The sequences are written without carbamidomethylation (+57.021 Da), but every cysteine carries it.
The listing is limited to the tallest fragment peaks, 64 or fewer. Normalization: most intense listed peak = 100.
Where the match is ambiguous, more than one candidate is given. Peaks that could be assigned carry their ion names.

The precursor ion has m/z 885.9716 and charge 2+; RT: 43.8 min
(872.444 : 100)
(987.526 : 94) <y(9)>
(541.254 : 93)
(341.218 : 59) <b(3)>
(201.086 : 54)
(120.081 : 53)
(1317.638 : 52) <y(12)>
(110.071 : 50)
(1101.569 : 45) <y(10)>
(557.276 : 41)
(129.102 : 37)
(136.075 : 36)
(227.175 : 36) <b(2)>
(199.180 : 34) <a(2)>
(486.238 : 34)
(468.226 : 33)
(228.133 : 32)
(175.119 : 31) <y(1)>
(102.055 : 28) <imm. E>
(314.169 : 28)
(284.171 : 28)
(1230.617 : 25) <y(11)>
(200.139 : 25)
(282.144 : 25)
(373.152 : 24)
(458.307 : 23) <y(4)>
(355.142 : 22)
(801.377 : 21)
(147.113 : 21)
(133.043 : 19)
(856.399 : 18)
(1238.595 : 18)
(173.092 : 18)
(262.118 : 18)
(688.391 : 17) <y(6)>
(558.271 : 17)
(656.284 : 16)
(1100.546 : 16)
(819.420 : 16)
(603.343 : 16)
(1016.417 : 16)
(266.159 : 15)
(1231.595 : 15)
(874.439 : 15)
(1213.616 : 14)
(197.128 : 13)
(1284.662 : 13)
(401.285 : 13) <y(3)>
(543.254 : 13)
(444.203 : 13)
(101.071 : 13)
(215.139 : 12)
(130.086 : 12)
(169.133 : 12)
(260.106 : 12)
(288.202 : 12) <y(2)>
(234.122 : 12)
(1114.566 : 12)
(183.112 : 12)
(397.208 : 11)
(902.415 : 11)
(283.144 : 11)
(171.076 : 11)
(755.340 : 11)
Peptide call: LLNLSENPAMTEGLLR
Assignment confidence: 0.99
Mods: none; Elemental formula: C76H131N21O25S; Mass error: -3.3 ppm; Cleavages seen: 11 of 15; Protein: Armadillo repeat-containing protein 10 (ARMC10, Q8N2F6); Order taken from the database: P8-M10, T11-E12

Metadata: Species sampled: Homo sapiens. Recorded for this sample: run type: fraction series; strain: HCCLM3; material: cells; health: hepatocellular carcinoma; method: Q Exactive, data-dependent LC-MS/MS. Fragmented by HCD.